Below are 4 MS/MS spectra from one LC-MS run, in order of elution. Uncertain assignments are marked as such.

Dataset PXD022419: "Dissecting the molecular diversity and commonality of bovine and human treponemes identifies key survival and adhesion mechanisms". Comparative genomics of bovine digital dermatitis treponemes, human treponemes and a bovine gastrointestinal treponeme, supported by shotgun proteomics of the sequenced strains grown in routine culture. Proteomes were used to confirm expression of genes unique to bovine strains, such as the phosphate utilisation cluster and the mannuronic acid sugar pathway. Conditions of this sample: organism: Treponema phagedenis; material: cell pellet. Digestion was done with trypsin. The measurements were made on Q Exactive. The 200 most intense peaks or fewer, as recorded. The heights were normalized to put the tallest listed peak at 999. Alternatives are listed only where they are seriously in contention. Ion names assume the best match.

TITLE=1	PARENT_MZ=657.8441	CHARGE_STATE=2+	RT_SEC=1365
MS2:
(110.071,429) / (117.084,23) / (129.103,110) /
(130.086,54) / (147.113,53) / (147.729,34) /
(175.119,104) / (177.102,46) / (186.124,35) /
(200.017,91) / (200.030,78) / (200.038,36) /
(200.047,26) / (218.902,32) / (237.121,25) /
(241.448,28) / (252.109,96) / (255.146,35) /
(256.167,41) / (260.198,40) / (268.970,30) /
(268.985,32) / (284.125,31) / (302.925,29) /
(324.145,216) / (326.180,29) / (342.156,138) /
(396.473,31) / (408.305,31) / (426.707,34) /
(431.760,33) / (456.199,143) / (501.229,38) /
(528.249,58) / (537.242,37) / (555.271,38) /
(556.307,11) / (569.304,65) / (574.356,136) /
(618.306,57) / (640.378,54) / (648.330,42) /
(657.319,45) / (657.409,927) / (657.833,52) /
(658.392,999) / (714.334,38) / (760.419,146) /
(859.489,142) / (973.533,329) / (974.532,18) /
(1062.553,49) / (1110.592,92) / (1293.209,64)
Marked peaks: 147.113 -> y1 +K; 260.198 -> y2 +L; 574.356 -> y4 +K(cam)E; 760.419 -> y6 +AD; 859.489 -> y7 +V; 973.533 -> y8 +N; 1110.592 -> y9 +H; 342.156 -> b3 +GFH; 456.199 -> b4 +N; 555.271 -> b5 +V; 528.249 -> b9^2+; 129.103 -> y1-H2O; 130.086 -> y1-NH3; 324.145 -> b3-H2O; 177.102 -> a2; 252.109 -> internal HN; 501.229 -> internal ADK(cam)E; 110.071 -> Imm-H; 974.532 -> y8 M+1
Best candidate: GFHNVADK(cam)ELK
Confidence: fair

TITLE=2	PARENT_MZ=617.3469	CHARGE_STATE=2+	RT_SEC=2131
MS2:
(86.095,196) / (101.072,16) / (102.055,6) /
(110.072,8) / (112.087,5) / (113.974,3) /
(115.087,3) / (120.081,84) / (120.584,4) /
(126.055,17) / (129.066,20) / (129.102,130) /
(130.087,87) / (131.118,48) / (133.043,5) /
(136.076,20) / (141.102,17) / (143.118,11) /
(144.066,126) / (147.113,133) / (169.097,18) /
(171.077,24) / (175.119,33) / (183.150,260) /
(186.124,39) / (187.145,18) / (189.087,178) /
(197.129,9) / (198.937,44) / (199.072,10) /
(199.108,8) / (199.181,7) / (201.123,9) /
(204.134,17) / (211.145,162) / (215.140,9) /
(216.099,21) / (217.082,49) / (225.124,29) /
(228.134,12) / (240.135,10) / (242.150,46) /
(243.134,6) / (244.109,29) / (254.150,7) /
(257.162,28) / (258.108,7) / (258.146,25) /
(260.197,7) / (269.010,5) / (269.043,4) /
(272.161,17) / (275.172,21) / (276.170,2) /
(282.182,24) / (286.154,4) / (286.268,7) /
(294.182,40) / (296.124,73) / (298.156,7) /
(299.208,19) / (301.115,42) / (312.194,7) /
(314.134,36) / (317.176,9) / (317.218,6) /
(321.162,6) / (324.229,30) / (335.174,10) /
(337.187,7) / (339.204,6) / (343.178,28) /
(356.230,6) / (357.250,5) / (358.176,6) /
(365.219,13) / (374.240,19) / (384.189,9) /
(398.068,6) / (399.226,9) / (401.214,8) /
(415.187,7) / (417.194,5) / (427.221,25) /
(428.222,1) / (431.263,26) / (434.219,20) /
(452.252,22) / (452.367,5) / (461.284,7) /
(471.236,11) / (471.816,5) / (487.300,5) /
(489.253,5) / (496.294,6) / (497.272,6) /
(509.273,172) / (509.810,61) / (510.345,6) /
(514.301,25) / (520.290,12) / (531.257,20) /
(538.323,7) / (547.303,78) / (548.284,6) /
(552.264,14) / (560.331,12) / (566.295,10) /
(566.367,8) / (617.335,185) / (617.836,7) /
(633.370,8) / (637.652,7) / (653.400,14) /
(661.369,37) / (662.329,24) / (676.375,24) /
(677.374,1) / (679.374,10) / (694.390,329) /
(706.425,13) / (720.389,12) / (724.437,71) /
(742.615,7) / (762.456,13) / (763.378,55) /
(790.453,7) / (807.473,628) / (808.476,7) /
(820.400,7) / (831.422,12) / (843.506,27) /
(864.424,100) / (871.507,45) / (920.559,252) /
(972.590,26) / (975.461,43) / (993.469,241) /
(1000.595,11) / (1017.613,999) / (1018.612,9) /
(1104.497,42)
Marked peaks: 147.113 -> y1 +K; 294.182 -> y2 +F; 365.219 -> y3 +A; 452.252 -> y4 +S; 509.273 -> y5 +G; 694.390 -> y6 +K(cam); 807.473 -> y7 +I; 920.559 -> y8 +L; 1017.613 -> y9 +P; 217.082 -> b2 +DT; 314.134 -> b3 +P; 427.221 -> b4 +L; 129.102 -> y1-H2O; 130.087 -> y1-NH3; 276.170 -> y2-H2O; 676.375 -> y6-H2O; 790.453 -> y7-NH3; 199.072 -> b2-H2O; 296.124 -> b3-H2O; 189.087 -> a2; 399.226 -> a4; 183.150 -> internal PL-CO; 199.108 -> internal TP; 211.145 -> internal PL; 216.099 -> internal GSA; 299.208 -> internal IK(cam); 312.194 -> internal TPL; 324.229 -> internal PLI; 356.230 -> internal IK(cam)G; 401.214 -> internal K(cam)GSA; 566.367 -> internal PLIK(cam)G; 653.400 -> internal PLIK(cam)GS; 86.095 -> Imm-L/I; 120.081 -> Imm-F; 428.222 -> b4 M+1; 677.374 -> y6-H2O M+1; 808.476 -> y7 M+1; 1018.612 -> y9 M+1
Best candidate: DTPLIK(cam)GSAFK
Confidence: speculative
Alternative assignments: DTPIIK(cam)GSAFK, speculative
Mass alone cannot separate the I and L versions.

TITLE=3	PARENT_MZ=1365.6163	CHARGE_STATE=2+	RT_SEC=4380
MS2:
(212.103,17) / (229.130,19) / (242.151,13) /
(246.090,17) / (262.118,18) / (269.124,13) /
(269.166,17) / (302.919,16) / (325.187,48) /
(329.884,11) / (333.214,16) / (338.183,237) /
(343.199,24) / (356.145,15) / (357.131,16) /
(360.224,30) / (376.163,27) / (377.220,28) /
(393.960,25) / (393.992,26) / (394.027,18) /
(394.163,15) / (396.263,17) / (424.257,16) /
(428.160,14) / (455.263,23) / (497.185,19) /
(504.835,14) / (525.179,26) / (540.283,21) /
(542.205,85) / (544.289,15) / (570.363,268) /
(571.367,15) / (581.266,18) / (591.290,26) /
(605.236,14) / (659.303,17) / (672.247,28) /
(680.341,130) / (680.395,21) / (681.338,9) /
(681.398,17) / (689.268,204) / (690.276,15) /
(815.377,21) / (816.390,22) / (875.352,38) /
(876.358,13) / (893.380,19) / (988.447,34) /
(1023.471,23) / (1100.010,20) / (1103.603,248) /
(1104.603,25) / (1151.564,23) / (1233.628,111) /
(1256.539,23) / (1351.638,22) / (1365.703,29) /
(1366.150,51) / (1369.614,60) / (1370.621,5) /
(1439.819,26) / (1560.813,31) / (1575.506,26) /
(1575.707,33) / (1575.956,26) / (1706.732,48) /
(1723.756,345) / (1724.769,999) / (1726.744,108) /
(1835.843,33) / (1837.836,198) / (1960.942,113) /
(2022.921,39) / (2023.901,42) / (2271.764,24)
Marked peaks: 338.183 -> y2 +YR; 581.266 -> y4 +QD; 680.341 -> y5 +V; 1256.539 -> y10; 1369.614 -> y11 +I; 1724.769 -> y14 +PEE; 1837.836 -> y15 +I; 1706.732 -> y14-H2O; 428.160 -> b4-NH3; 542.205 -> b5-NH3; 689.268 -> b6-NH3; 875.352 -> b7-NH3; 988.447 -> b8-NH3; 246.090 -> internal MN; 262.118 -> internal NF; 356.145 -> internal PEE; 376.163 -> internal NNF; 690.276 -> b6-NH3 M+1; 876.358 -> b7-NH3 M+1; 1370.621 -> y11 M+1
Best candidate: QAMNNFWIPEEINMN(deam)TDVQDYR via the M+1 peak
Confidence: tentative
Alternative assignments: QAMNNFWIPEEIN(deam)MNTDVQDYR via the M+1 peak, tentative; QAMNNFWIPEEINMNTDVQDYR via the M+2 peak, speculative
Deamidation and a 13C precursor both add about 1 Da.

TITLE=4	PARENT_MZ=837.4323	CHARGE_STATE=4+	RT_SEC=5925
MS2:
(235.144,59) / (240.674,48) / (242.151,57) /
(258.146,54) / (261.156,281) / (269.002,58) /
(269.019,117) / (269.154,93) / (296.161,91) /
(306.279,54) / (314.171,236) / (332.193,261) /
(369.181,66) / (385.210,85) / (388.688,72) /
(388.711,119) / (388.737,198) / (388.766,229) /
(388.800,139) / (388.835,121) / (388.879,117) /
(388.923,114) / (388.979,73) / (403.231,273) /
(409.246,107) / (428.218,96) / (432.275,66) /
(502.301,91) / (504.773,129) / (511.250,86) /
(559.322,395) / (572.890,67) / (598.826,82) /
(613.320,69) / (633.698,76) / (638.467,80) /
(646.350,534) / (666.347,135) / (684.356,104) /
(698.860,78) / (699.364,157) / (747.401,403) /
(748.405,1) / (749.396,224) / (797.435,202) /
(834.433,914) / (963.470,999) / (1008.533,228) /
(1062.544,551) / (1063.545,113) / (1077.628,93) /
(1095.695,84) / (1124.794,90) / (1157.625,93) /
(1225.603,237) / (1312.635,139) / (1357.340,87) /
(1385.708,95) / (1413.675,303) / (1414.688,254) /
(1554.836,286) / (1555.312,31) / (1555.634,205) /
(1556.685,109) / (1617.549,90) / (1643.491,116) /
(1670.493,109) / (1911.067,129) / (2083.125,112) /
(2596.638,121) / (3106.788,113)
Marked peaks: 261.156 -> y3 +GGK; 332.193 -> y4 +A; 403.231 -> y5 +A; 502.301 -> y6 +V; 559.322 -> y7 +G; 646.350 -> y8 +S; 747.401 -> y9 +T; 834.433 -> y10 +S; 963.470 -> y11 +E; 1062.544 -> y12 +V; 1225.603 -> y13 +Y; 1312.635 -> y14 +S; 1413.675 -> y15 +T; 314.171 -> b3 +EAL; 613.320 -> b6 +LAD; 684.356 -> b7 +A; 797.435 -> b8 +I; 296.161 -> b3-H2O; 409.246 -> b4-H2O; 666.347 -> b7-H2O; 1008.533 -> b11-H2O; 242.151 -> internal AIG; 748.405 -> y9 M+1; 1063.545 -> y12 M+1; 1414.688 -> y15 M+1
Best candidate: EALLADAIGTAIGAAM(ox)GTSTVTSYVESTSGVAAGGK via the M+3 peak
Confidence: good
Calculated monoisotopic mass: 3342.6501 Da
Share of listed intensity explained: 59%